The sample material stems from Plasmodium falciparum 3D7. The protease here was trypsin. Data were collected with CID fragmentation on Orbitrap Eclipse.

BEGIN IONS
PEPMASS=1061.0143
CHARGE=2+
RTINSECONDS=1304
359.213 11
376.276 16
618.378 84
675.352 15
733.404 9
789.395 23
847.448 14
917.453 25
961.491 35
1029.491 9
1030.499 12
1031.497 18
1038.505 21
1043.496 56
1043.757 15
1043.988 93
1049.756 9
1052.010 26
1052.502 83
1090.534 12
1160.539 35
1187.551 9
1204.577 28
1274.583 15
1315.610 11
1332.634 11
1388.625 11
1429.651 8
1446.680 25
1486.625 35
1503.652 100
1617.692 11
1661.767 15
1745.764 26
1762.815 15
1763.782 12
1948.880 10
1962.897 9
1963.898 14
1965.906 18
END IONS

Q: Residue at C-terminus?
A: K, lysine.

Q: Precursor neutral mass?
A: Take the m/z, subtract 1.00728, multiply what remains by 2, and you get 2120.014 Da.

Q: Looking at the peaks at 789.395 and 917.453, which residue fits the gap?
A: The gap comes to 128.058. The residue that fits is glutamine (Q), residue mass 128.059.

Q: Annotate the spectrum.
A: {"359.21": "b1+", "376.28": "y1+", "618.38": "y3+", "675.35": "b4+", "733.40": "y4+", "789.40": "b5+", "847.45": "y5+", "917.45": "b6+", "961.49": "y6+", "1031.50": "b7+", "1052.01": "p-H2O++", "1052.50": "p-NH3++", "1090.53": "y7+", "1160.54": "b8+", "1187.55": "y8-NH3+", "1204.58": "y8+", "1274.58": "b9+", "1315.61": "y9-NH3+", "1332.63": "y9+", "1388.63": "b10+", "1429.65": "y10-NH3+", "1446.68": "y10+", "1486.63": "b11-NH3+", "1503.65": "b11+", "1617.69": "b12+", "1661.77": "y12+", "1745.76": "b13+", "1762.82": "y13+"}

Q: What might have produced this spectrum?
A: (tmt)-ETSQNQNENNDNQK(tmt) (confidence 0.99)

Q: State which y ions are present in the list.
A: y1, y3, y4, y5, y6, y7, y8, y9, y10, y12 and y13.

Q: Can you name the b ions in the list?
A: b1, b4, b5, b6, b7, b8, b9, b10, b11, b12 and b13.

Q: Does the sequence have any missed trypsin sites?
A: Zero missed sites.